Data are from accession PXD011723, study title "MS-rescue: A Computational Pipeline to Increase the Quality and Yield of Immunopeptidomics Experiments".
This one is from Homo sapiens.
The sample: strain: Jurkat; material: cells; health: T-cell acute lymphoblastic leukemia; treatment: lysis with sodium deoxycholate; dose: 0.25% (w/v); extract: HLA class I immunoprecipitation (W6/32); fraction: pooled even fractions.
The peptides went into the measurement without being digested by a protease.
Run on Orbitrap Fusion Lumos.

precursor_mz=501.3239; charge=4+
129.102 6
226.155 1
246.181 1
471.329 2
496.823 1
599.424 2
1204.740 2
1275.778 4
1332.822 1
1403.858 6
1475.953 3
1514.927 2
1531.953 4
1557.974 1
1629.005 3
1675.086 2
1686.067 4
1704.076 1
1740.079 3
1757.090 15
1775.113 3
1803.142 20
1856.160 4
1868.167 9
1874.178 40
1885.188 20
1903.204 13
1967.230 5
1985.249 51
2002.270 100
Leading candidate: KAGAAKPRKPAGAAKKPKKV (very strong, 99%)
Modified residues: none | Elemental formula: C90H164N30O21 | Calculated monoisotopic mass: 2001.2687 Da | Matched intensity: 71% | Bonds covered: 9 of 19 | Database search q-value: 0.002 | Protein: Histone H1.3 (H1-3, P16402) | Location: 123-142 | Species: Homo sapiens | Observed mass: 2001.266 Da | Order not fixed by the main ion series: G3-A4, A5-K6, P7-K15
Matched peaks: y2 246.181, y4 471.329, y5 599.424, y14 1475.953, y16 1675.086, y18 1803.142, y19 1874.178, b15 1403.858, b16 1531.953, b17 1629.005, b18 1757.090, b19 1885.188, b16-NH3 1514.927, b18-NH3 1740.079, b19-NH3 1868.167, p-H2O++++ 496.823, p 2002.270, KP internal 226.155